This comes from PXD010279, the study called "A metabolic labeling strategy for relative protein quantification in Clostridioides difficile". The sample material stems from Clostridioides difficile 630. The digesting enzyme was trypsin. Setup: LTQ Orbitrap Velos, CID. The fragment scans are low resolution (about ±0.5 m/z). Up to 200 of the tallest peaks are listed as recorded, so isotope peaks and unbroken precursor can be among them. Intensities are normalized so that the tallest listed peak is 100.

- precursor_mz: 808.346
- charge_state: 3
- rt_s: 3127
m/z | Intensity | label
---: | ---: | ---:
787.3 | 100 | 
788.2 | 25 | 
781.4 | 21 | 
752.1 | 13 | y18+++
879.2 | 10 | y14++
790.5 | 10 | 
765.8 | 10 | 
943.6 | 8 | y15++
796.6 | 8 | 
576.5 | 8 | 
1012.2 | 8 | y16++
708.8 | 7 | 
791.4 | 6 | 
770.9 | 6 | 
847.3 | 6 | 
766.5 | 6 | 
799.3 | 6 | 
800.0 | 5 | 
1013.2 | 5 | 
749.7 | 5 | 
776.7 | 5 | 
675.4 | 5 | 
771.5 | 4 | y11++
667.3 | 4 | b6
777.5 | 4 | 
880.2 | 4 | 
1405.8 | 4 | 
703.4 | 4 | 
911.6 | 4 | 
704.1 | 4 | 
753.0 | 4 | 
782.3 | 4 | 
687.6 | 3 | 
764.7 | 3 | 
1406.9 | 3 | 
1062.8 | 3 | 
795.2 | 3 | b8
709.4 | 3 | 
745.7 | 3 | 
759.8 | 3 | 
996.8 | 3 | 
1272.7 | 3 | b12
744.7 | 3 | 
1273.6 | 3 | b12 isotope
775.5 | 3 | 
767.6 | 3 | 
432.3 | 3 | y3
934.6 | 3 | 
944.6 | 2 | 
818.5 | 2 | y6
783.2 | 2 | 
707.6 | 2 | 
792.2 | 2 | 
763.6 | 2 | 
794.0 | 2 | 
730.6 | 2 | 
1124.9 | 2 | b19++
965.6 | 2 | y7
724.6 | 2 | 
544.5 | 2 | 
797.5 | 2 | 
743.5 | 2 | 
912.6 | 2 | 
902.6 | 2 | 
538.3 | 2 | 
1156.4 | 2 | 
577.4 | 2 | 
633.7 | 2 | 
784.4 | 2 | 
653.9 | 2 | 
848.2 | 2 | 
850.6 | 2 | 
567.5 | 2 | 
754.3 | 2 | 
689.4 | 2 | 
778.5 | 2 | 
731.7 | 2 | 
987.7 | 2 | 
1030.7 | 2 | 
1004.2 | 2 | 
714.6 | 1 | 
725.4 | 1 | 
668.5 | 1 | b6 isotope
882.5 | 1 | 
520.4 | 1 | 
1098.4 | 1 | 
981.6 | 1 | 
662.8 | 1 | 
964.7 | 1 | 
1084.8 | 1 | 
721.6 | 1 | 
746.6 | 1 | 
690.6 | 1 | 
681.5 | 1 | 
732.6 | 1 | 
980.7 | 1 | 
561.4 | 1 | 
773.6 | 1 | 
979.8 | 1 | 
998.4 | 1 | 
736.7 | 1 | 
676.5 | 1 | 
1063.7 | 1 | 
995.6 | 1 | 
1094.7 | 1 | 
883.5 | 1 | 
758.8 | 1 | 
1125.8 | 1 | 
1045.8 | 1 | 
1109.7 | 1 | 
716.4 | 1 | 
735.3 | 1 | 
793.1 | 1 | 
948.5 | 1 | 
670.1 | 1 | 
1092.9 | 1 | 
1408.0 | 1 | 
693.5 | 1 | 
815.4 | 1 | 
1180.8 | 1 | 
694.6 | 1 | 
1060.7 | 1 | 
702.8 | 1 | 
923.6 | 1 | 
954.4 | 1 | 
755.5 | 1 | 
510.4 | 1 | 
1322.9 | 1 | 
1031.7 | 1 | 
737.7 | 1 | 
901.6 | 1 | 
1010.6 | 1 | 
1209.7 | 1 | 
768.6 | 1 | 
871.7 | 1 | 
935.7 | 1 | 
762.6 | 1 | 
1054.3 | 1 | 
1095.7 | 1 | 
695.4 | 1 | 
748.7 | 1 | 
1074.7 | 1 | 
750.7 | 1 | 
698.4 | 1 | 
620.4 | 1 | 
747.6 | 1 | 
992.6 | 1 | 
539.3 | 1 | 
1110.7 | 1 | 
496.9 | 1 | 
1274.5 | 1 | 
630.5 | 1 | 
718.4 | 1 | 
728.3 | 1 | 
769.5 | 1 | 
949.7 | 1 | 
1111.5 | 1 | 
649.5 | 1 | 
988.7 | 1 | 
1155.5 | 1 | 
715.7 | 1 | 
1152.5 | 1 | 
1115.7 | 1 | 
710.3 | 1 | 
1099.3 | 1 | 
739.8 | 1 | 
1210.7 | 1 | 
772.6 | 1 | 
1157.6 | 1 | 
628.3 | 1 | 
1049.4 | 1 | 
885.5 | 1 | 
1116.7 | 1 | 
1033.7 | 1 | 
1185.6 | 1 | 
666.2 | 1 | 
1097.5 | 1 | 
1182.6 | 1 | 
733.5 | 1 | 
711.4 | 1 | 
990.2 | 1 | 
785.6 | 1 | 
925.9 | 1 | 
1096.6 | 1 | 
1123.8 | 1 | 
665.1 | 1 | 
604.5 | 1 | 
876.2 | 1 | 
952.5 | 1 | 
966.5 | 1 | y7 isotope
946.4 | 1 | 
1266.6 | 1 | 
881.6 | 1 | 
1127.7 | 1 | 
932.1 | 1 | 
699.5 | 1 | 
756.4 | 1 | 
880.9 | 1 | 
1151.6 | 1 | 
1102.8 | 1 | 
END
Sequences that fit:
  IGETHEGASQM[Oxidation]DWM[Oxidation]EQEKER, 0.99
Modifications: oxidation on M11 and oxidation on M14 | Bonds covered: 11 of 19 | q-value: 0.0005 | Organism: Clostridioides difficile | Order taken from the database: I1-G2, E3-T4, G7-A8, Q10-D12, E15-E17, K18-E19